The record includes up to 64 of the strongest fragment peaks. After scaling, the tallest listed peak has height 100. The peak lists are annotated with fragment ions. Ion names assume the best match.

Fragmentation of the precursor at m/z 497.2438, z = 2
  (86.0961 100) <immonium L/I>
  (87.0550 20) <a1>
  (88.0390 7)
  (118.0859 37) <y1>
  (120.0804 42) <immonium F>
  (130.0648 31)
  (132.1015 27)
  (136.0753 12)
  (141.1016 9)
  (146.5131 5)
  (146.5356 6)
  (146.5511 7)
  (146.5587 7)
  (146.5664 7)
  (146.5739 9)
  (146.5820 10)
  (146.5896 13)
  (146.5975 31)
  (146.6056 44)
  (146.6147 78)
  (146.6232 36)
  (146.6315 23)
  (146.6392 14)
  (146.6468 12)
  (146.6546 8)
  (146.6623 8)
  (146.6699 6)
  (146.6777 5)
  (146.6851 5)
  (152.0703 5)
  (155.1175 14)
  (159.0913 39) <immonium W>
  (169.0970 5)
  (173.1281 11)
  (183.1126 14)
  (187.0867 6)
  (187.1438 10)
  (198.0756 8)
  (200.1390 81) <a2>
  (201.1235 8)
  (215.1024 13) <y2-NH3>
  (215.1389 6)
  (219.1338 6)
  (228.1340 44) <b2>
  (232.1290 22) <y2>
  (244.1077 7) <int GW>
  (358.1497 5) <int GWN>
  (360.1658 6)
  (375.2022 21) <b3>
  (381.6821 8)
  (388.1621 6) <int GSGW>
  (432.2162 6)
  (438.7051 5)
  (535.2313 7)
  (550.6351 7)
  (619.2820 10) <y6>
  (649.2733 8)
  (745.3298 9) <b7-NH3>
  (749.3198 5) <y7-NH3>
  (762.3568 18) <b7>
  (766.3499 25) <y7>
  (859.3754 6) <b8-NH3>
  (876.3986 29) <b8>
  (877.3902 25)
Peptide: NLFGSGWNV (99%)
Mods: none; Formula: C46H64N12O13; Calculated monoisotopic mass: 992.4716 Da; Precursor mass error: +1.5 ppm; From protein: V-type proton ATPase 116 kDa subunit a 2 (ATP6V0A2, Q9Y487); Residues: 477-485; Taxon: Homo sapiens; Residues whose order the peaks leave open: N1-L2, G4-W7

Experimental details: The sample derives from Homo sapiens. Recorded for this sample: run type: fraction series; strain: SK-N-MC expressing HLA-A*02:01; material: cells; health: Ewing sarcoma; treatment: interferon gamma; dose: 100 IU/mL; time: 24 h; extract: HLA class I peptides (bb7.2 immunoprecipitation); fraction: 1. These are peptides measured without any protease digest. Recorded with HCD fragmentation (instrument: Orbitrap Fusion).